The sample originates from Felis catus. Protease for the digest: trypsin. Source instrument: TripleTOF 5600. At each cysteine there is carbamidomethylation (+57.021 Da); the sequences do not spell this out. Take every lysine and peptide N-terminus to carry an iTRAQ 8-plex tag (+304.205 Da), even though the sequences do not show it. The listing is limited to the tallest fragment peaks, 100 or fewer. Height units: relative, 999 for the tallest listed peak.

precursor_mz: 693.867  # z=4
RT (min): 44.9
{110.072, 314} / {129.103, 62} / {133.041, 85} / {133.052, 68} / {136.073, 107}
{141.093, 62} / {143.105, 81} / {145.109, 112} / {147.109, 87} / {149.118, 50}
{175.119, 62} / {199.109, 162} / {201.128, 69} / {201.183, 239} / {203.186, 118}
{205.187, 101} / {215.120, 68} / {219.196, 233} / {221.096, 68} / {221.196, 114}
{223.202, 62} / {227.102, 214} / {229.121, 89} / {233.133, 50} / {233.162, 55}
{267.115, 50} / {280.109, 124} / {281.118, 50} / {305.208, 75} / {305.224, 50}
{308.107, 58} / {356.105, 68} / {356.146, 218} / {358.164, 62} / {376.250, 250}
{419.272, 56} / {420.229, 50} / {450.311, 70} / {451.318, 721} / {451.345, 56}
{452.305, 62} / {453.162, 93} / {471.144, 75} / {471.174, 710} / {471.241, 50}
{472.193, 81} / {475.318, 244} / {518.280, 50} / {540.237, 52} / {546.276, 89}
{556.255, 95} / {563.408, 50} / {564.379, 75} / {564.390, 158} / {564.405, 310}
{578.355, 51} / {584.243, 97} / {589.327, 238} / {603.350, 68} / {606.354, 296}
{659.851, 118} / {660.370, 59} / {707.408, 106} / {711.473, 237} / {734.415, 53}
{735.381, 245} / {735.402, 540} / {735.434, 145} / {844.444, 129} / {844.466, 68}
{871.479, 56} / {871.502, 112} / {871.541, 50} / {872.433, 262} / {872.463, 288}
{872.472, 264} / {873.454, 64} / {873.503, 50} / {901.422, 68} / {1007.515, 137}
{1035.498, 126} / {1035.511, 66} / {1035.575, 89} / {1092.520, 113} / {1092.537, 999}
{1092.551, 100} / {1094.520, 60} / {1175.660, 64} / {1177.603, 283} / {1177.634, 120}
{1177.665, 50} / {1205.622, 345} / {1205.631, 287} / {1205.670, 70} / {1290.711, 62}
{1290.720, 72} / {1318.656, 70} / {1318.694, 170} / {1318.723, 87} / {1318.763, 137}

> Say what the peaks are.
* 110.072 = immonium H
* 356.146 = internal PEE
* 358.164 = internal EDI
* 376.250 = b1
* 451.318 = y1
* 471.174 = internal PEED
* 475.318 = b2
* 564.405 = y2
* 606.354 = b3
* 707.408 = a4
* 711.473 = y3
* 735.402 = b4
* 844.466 = a5
* 871.502 = y4
* 872.463 = b5
* 1092.551 = b7
* 1177.634 = a8
* 1205.631 = b8
* 1290.720 = a9
* 1318.723 = b9

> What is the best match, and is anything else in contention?
AVMEHYGLIPEEDICFIK - secure, 99%

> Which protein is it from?
Deoxynucleoside triphosphate triphosphohydrolase SAMHD1 (SAMHD1, A0ABI8AJ15), residues 252 to 269.

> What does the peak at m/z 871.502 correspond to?
That peak, m/z 871.502, is y4: the last 4 residues (CFIK), charge 1+.

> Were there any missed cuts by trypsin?
The peptide contains none.